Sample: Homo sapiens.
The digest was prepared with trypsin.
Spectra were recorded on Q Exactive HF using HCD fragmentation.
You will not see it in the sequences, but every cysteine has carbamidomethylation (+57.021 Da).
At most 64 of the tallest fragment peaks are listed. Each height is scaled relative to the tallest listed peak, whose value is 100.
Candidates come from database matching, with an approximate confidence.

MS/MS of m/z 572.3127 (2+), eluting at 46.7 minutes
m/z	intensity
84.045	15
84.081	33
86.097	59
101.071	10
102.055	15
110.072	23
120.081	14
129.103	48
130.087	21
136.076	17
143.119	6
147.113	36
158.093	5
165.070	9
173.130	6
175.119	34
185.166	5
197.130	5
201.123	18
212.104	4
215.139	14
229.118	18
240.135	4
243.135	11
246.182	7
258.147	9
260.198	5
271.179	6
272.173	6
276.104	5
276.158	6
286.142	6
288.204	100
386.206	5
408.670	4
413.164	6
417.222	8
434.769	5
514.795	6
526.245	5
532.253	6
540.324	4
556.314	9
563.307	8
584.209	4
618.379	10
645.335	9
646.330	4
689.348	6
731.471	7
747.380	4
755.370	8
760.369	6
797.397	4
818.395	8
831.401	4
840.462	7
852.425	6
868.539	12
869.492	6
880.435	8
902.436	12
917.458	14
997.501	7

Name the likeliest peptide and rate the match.
M(ox)QHITGLTVK, secure

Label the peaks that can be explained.
immonium Q-NH3 84.045; immonium K-NH3 84.081; immonium L/I 86.097; immonium Q 101.071; immonium H 110.072; y1-H2O 129.103; y1-NH3 130.087; y1 147.113; b2-CH4SO 212.104; y2 246.182; b2 276.104; b3 413.164; y8^2 434.769; b4 526.245; precursor-H2O^2 563.307; y6 618.379; y7 731.471; b7 797.397; y8 868.539; b8-H2O 880.435; b9 997.501